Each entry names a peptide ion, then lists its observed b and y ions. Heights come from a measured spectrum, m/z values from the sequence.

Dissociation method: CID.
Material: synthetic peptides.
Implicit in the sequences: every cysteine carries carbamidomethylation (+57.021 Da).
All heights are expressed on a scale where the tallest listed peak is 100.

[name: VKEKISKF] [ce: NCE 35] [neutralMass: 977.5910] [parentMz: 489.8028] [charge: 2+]
MZ	I (%)	ion
166.086	6	y1
228.171	8	b2
294.181	6	y2
343.216	4	b6++
357.213	17	b3
376.221	6	y6++
381.213	8	y3
407.263	100	b7++
440.269	57	y7++
598.392	6	b5
622.392	15	y5
685.424	6	b6
751.435	42	y6
813.519	6	b7
879.530	6	y7

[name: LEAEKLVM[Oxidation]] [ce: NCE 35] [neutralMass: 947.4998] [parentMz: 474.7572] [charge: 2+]
MZ	I (%)	ion
166.053	7	y1
243.134	41	b2
265.122	3	y2
314.171	4	b3
378.206	1	y3
392.234	1	b7++
443.214	6	b4
506.301	4	y4
635.343	9	y5
684.393	4	b6
706.380	100	y6
783.461	16	b7
835.423	5	y7

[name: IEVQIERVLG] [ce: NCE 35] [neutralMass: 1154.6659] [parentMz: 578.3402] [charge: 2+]
MZ	I (%)	ion
189.123	4	y2
243.134	9	b2
288.192	1	y3
342.202	3	b3
434.748	15	b7++
444.293	6	y4
457.277	8	y8++
470.261	18	b4
484.282	62	b8++
521.798	1	y9++
540.824	100	b9++
573.336	2	y5
686.420	10	y6
712.388	3	b6
814.478	10	y7
868.489	7	b7
913.547	13	y8
967.557	46	b8

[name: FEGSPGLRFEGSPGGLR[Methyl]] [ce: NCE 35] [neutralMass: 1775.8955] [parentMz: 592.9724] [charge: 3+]
MZ	I (%)	ion
257.161	1	y5++
277.118	11	b2
334.140	1	b3
421.172	6	b4
513.314	4	y5
545.294	2	y10++
560.775	2	b10++
575.246	2	b6
630.346	2	y12++
632.801	1	b12++
657.368	2	y7
678.873	58	y13++
722.389	3	y14++
750.900	100	y15++
815.421	3	y16++

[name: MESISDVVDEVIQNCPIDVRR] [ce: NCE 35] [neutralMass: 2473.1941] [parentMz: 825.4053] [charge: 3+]
MZ	I (%)	ion
261.090	4	b2
329.703	3	y5++
348.122	2	b3
430.288	1	y3
515.267	1	y8++
579.296	1	y9++
635.838	1	y10++
658.399	25	y5
663.265	2	b6
685.372	2	y11++
749.893	6	y12++
762.334	3	b7
807.407	17	y13++
856.941	13	y14++
861.402	1	b8
906.475	7	y15++
963.989	14	y16++
976.429	2	b9
1007.505	59	y17++
1064.047	18	y18++
1107.563	100	y19++
1172.084	14	y20++

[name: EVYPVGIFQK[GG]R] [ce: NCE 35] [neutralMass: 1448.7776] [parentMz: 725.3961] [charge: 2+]
MZ	I (%)	ion
229.118	2	b2
392.182	4	b3
417.257	4	y2
481.283	2	y7++
489.234	1	b4
529.809	100	y8++
545.315	8	y3
588.303	3	b5
611.341	73	y9++
645.324	2	b6
660.875	2	y10++
692.384	33	y4
758.408	7	b7
805.468	6	y5
862.489	34	y6
905.477	2	b8
961.558	3	y7
1058.611	43	y8
1221.674	2	y9
1275.673	1	b10